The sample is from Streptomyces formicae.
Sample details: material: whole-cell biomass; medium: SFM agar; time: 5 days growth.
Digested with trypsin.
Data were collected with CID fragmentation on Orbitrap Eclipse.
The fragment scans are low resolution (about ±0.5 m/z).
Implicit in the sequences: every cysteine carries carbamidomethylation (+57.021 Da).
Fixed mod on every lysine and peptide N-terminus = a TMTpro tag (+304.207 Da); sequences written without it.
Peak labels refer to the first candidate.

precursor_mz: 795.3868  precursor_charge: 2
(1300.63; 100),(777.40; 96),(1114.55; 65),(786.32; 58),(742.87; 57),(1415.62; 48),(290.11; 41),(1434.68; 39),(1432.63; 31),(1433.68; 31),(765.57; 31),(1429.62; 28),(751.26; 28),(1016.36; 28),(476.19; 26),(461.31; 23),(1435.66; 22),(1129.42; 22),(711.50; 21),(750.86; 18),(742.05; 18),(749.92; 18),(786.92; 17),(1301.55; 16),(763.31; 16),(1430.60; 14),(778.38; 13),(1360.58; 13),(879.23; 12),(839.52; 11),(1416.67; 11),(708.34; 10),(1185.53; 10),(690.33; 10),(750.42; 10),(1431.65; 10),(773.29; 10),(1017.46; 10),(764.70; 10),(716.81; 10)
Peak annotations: y2+ +DR = 290.11 | y4+ +AD = 476.19 | y6+ +CD = 751.26 | y7+ +Q = 879.23 | y8+ +H = 1016.36 | y9+ +L = 1129.42 | b2+ +GV = 461.31 | b4+ +LH = 711.50 | b5+ +Q = 839.52 | b7+ +CD = 1114.55 | b8+ +A = 1185.53 | b9+ +D = 1300.63 | b10+ +D = 1415.62 | b10++ = 708.34 | precursor-H2O++ = 786.32 | y8+ iso1 = 1017.46 | b9+ iso1 = 1301.55 | b10+ iso1 = 1416.67
Assignment: GVLHQCDADDR, probability 99%
PTMs: only the fixed ones
Chemical formula: C58[13C]7H105N19[15N]2O23S
Monoisotopic mass: 1588.7588 Da
Matched intensity: 51%